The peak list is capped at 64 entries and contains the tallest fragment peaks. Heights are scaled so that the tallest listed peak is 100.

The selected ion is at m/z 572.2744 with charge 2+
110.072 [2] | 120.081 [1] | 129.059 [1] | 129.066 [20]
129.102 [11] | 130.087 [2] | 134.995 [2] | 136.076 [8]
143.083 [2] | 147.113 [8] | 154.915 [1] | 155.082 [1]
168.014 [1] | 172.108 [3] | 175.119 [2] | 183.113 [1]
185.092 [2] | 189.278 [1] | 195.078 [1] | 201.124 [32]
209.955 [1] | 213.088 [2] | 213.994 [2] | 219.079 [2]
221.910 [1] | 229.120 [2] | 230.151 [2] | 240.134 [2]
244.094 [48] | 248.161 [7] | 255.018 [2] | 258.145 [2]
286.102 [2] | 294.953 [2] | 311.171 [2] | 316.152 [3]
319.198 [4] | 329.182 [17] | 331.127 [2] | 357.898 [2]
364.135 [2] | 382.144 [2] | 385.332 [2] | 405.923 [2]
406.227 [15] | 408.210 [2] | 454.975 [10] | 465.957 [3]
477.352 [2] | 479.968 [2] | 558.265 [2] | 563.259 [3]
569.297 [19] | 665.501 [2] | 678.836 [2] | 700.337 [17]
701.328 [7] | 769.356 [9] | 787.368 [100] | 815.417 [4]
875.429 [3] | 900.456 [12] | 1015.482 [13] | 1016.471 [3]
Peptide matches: {"GADISMYSATK": "99%"}
Calculated monoisotopic mass: 1142.5278 Da
Share of listed intensity explained: 76%
Bond coverage: 9 of 10
Protein: Cystathionine gamma-lyase (CTH, P32929)
Position in protein: 202-212
Species: Homo sapiens
Residues the ladder does not order: G1-A2
Interpreted peaks: [(787.368, "y_7+"), (244.094, "b_3+"), (201.124, "int(IS)"), (129.066, "b_2+"), (569.297, "y_5+"), (700.337, "y_6+"), (406.227, "y_4+"), (1015.482, "y_9+"), (900.456, "y_8+"), (129.102, "y_1-H2O+"), (769.356, "y_7-H2O+"), (147.113, "y_1+"), (136.076, "imm(Y)"), (248.161, "y_2+"), (319.198, "y_3+"), (316.152, "int(DIS)"), (130.087, "y_1-NH3+"), (230.151, "y_2-H2O+"), (229.120, "int(DI)"), (219.079, "int(SM)"), (364.135, "int(SMY-H2O)"), (382.144, "int(SMY)"), (183.113, "int(IS-H2O)")]

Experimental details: Taxonomy: Homo sapiens. Dissociation method: HCD.